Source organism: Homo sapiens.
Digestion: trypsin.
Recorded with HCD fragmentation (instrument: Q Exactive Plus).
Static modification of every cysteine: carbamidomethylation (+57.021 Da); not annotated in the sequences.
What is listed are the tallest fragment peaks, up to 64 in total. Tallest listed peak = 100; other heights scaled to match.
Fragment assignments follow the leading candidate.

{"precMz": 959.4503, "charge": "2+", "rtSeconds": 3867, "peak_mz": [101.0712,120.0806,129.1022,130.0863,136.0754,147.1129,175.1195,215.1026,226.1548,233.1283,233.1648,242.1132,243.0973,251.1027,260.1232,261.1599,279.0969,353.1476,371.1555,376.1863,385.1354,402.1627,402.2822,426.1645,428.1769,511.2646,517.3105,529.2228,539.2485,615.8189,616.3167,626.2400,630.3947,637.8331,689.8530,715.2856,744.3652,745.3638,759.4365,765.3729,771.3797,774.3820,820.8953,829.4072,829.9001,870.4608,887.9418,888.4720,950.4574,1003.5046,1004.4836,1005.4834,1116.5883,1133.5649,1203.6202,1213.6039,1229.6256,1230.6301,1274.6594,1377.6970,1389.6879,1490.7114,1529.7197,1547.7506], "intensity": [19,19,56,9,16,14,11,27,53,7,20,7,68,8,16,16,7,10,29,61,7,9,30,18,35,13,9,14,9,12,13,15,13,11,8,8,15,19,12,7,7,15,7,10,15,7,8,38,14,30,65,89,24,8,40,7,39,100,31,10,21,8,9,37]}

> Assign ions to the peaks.
147.1129 is y1 +K, 402.2822 is y3 +RV, 517.3105 is y4 +D, 630.3947 is y5 +L, 759.4365 is y6 +E, 888.4720 is y7 +E, 1003.5046 is y8 +D, 1116.5883 is y9 +L, 1203.6202 is y10 +S, 1274.6594 is y11 +A, 637.8331 is y11(2+), 1389.6879 is y12 +D, 1547.7506 is y14 +GT, 774.3820 is y14(2+), 887.9418 is y16(2+) +VQ, 243.0973 is b2 +(+27.99)-DV, 371.1555 is b3 +Q, 428.1769 is b4 +G, 529.2228 is b5 +T, 715.2856 is b7 +DA, 129.1022 is y1-18, 130.0863 is y1-17, 870.4608 is y7-18, 765.3729 is y14-18(2+), 829.4072 is y15-18(2+), 829.9001 is y15-17(2+), 353.1476 is b3-18, 626.2400 is b6-18, 215.1026 is a2, 950.4574 is precursor-18(2+), 402.1627 is int. QGTD, 101.0712 is immonium Q

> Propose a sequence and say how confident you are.
  (+27.99)-DVQGTDASLDEELDRVK 90%